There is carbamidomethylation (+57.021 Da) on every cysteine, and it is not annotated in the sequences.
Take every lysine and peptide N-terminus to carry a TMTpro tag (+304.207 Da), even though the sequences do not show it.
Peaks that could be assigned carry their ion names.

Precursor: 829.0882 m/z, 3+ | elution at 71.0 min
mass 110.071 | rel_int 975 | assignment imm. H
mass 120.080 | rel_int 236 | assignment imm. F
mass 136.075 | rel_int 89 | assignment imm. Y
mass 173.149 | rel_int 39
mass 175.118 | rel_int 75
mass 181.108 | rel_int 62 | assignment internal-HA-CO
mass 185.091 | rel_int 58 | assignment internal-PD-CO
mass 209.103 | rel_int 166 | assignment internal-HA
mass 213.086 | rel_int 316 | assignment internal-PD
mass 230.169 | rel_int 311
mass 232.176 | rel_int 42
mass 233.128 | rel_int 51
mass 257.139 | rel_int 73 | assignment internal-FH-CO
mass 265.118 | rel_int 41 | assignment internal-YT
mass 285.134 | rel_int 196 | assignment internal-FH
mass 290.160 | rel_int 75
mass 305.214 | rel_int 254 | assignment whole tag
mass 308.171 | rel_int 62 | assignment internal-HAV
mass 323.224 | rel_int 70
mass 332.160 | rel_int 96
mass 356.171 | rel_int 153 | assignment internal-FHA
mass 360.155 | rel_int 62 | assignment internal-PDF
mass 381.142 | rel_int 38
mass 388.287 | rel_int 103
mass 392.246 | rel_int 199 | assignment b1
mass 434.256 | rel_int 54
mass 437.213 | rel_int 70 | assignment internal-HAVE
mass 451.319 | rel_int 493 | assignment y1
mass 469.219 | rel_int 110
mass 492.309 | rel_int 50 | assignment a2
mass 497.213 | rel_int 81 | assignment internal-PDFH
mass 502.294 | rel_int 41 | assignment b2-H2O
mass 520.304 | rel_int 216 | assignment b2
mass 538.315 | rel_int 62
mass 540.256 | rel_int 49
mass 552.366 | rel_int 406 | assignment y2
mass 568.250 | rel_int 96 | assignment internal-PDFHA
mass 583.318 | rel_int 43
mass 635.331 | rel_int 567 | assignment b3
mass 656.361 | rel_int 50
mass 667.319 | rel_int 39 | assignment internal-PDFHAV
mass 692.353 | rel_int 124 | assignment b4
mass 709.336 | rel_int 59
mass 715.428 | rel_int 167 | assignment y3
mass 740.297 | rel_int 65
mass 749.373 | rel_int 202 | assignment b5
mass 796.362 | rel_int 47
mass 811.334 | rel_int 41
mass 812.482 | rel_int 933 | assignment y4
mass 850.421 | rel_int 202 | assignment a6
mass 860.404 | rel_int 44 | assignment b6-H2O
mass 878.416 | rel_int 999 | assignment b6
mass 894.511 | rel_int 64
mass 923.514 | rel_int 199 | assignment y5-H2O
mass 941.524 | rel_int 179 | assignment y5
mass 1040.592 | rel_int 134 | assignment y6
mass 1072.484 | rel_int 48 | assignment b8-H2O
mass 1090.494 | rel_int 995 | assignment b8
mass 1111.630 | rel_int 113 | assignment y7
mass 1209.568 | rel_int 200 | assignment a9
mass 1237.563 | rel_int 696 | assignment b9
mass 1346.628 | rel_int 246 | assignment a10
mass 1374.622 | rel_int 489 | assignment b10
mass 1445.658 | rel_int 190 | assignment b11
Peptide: SQN(+0.98)GGEPDFHAVEPYTK, confident
PTMs: deamidation on N3; Molecular formula: C98[13C]14H167N23[15N]4O36; Precursor mass error: +0.4 ppm; Intensity explained: 88%; Cleavages seen: 15 of 16; Organism: Mus musculus; Residues the ladder does not order: P7-D8

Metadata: Origin (species): Mus musculus. Experimental condition: material: chondrocytes; extract: total protein (unenriched); fraction: 05. Digest: trypsin. These spectra were measured on Orbitrap Fusion Lumos.